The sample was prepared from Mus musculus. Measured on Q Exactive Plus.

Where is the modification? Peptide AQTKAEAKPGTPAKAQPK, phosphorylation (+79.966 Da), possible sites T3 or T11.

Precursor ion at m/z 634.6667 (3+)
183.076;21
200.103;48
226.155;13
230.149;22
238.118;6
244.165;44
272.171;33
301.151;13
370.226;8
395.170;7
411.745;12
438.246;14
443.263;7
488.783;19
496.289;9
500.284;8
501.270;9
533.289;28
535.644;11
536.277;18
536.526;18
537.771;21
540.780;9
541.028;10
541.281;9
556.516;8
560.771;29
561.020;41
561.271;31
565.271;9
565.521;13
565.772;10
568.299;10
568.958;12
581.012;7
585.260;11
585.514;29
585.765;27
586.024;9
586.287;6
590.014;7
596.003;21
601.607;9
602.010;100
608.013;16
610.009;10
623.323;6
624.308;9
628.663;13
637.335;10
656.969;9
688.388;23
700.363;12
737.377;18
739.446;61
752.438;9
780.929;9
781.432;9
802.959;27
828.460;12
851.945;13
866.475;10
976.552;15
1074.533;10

What is seen for b3 at 301.151, y10++ at 537.771 and y14++ at 737.377 fits T11 and does not fit T3. The modification lies on T11, hence AQTKAEAKPGT[Phospho]PAKAQPK.

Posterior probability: 0.99
Fragment assignments: 183.076 b2-NH3, 200.103 b2, 226.155 y2-H2O, 230.149 int(TK), 244.165 y2, 301.151 b3, 370.226 y7++, 411.745 y8-H3PO4++, 443.263 y4, 488.783 y10-H3PO4++, 496.289 int(PAKAQ), 500.284 b5, 533.289 b11-H3PO4++, 537.771 y10++, 568.299 y16+++, 602.010 prec-H3PO4+++, 628.663 prec-H2O+++, 637.335 y12++, 688.388 y14-H3PO4++, 700.363 b7, 737.377 y14++, 739.446 y7, 752.438 y15-H3PO4++, 780.929 b16-H3PO4++, 781.432 b16-H3PO4++ iso1, 802.959 y16-H3PO4++, 828.460 b8, 851.945 y16++, 976.552 y10-H3PO4, 1074.533 y10